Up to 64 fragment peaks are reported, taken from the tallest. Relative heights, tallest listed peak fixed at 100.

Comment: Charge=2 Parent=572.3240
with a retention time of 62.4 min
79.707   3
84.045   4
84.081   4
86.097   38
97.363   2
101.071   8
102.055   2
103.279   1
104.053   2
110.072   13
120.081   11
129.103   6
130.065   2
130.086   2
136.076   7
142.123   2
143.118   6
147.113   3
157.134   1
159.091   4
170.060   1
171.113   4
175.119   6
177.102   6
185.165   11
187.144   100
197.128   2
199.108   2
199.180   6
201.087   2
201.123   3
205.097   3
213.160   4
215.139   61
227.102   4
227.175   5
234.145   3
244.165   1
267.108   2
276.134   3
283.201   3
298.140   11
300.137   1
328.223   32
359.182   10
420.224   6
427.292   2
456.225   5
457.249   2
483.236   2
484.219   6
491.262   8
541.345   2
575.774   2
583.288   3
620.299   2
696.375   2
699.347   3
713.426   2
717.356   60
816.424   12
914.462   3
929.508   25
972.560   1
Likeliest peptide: TILVPEAWSK
ID confidence: 99%
Runners-up: n/a
PTMs: none; Molecular formula: C54H86N12O15; Theoretical neutral mass: 1142.6336 Da; Mass error: -0.1 ppm; Cleavages seen: 8 of 9; Taxon: Paracoccus denitrificans; Observed mass: 1142.633 Da
Labelled peaks:
y1: 147.113
y2: 234.145
y3: 420.224
y4: 491.262
y5: 620.299
y6: 717.356
y6++: 359.182
y7: 816.424
y8: 929.508
b2: 215.139
b3: 328.223
b4: 427.292
y1-H2O: 129.103
y1-NH3: 130.086
y6-H2O: 699.347
b2-H2O: 197.128
a2: 187.144
internal LV-CO: 185.165
internal PE-CO: 199.108
internal IL-CO: 199.180
internal EA: 201.087
internal LV: 213.160
internal PE: 227.102
internal IL: 227.175
internal PEA: 298.140
internal PEAW: 484.219
imm(E-H2O): 84.045
imm(K-NH3): 84.081
imm(L/I): 86.097
imm(E): 102.055
imm(W): 159.091

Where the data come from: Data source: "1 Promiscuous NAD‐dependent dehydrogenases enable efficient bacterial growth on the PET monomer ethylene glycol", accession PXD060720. Biological source: Paracoccus denitrificans SD1. Recorded for this sample: material: cells. The sample was digested using trypsin. These are HCD spectra acquired on Orbitrap Exploris 480.